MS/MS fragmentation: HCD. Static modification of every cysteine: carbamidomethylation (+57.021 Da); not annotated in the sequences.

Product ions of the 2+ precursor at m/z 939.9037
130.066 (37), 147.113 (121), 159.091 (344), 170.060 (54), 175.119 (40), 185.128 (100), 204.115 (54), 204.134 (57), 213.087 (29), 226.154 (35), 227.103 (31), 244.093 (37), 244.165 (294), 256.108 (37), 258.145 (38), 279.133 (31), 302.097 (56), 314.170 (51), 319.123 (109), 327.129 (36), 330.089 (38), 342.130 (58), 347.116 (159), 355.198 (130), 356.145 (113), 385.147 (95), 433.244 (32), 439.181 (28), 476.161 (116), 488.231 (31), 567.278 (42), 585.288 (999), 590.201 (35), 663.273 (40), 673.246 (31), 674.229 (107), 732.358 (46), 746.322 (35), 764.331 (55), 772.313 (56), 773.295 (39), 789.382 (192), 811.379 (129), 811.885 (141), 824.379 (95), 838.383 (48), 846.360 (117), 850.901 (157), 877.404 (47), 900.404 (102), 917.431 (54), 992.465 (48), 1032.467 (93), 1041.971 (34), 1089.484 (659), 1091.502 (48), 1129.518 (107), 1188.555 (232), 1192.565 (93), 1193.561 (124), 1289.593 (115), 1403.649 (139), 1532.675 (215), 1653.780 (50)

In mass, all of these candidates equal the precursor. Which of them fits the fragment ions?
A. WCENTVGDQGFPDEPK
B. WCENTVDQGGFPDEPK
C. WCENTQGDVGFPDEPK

A - WCENTVGDQGFPDEPK. b and y ion matches: 16 for A, 14 for B and 13 for C.

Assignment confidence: firm
Ion assignments:
147.113  y1
159.091  immonium W
213.087  int(PD)
226.154  y2-H2O
227.103  int(EP)
244.093  int(EN)
244.165  y2
258.145  int(TVG)
319.123  a2
342.130  int(PDE)
347.116  b2
355.198  y3-H2O
439.181  int(PDEP)
476.161  b3
488.231  y4
567.278  y5-H2O
585.288  y5
590.201  b4
673.246  b5-H2O
674.229  b5-NH3
732.358  y6
772.313  b6-H2O
773.295  b6-NH3
789.382  y7
900.404  y8-NH3
917.431  y8
1032.467  y9
1089.484  y10
1188.555  y11
1289.593  y12
1403.649  y13
1532.675  y14